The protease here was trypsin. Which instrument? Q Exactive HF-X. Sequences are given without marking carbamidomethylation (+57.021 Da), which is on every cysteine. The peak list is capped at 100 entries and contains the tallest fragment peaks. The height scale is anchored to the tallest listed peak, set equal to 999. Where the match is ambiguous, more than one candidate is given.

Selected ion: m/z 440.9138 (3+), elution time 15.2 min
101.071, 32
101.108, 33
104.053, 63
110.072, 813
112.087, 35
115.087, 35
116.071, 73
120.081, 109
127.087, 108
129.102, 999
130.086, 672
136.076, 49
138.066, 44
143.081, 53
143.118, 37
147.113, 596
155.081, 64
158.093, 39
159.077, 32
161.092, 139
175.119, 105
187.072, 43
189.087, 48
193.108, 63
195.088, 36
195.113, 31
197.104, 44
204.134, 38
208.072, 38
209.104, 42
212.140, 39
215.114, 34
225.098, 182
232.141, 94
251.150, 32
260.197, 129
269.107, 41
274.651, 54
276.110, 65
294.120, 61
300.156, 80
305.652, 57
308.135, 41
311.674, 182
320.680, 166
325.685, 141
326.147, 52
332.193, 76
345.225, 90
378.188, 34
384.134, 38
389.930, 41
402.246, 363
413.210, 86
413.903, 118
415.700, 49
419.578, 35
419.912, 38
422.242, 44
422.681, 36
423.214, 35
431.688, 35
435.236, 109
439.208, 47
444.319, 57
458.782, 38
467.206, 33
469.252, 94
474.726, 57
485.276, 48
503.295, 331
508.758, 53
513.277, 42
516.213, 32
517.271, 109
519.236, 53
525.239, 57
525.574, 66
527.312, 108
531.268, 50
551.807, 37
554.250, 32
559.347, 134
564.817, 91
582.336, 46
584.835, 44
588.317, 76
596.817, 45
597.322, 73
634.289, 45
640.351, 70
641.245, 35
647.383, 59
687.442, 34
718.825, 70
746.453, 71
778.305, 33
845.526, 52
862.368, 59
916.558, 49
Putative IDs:
1) KM[Oxidation]EQTKDALLK (99%)
Modifications: oxidation on M2; Molecular formula: C56H101N15O19S; Backbone bonds with an ion: 8 of 10; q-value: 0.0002; Measured neutral mass: 1319.720 Da; Residues the ladder does not order: M2-E3, Q4-T5
Marked peaks: 101.071 (imm. Q); 101.108 (a1); 104.053 (imm. M); 129.102 (y1-H2O); 130.086 (y1-NH3); 147.113 (y1); 212.140 (b2-CH4SO); 260.197 (y2); 300.156 (int. DAL); 419.578 (parent-CH4SO^3); 419.912 (parent-CH4SO^3 M+1); 435.236 (parent-NH3^3); 439.208 (b7^2); 444.319 (y4); 458.782 (y8^2); 474.726 (b8^2); 516.213 (b4-NH3); 531.268 (b9^2); 559.347 (y5); 564.817 (y10-CH4SO^2); 596.817 (y10^2); 634.289 (b5); 687.442 (y6); 916.558 (y8)